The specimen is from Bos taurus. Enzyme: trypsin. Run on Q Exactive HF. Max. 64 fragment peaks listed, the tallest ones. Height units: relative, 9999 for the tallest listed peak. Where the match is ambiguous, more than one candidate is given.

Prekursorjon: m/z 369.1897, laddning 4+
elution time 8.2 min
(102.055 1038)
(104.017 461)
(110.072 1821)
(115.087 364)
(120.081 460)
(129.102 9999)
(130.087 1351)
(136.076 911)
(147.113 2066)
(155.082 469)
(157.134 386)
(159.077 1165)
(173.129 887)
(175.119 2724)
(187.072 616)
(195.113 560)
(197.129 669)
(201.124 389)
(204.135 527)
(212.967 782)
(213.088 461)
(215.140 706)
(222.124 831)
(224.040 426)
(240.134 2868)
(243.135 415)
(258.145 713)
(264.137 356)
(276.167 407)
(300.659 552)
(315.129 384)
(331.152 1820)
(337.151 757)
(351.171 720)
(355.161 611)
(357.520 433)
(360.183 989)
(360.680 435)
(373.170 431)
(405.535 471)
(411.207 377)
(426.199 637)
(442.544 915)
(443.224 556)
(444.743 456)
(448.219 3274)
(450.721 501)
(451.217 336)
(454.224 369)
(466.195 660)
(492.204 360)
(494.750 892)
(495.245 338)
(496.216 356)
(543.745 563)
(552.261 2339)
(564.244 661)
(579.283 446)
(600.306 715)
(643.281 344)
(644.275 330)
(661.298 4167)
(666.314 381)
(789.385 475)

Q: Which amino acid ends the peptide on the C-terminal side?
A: That is lysine (K).

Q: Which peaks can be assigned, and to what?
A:
* 147.113 = y1+
* 564.244 = y4+
* 661.298 = y5+
* 331.152 = y5++
* 789.385 = y6+
* 494.750 = y8++
* 552.261 = y9++
* 411.207 = y10+++
* 454.224 = y11+++
* 243.135 = b2+
* 129.102 = y1-H2O+
* 130.087 = y1-NH3+
* 258.145 = y2-NH3+
* 643.281 = y5-H2O+
* 644.275 = y5-NH3+
* 450.721 = y7-NH3++
* 543.745 = y9-NH3++
* 215.140 = a2+
* 315.129 = internal DAQ
* 355.161 = internal EKD-H2O
* 373.170 = internal EKD
* 443.224 = internal KDAQ
* 102.055 = E immonium

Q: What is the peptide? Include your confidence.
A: LEKDAQKPDC[Propionamide]QK 99%

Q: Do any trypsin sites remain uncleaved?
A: After K3; 1 in total.

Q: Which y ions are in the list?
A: y1, y4, y5, y6, y8, y9, y10 and y11.

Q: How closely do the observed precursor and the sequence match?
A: m/z calculated: 369.1896. Resulting error: +0.2 ppm.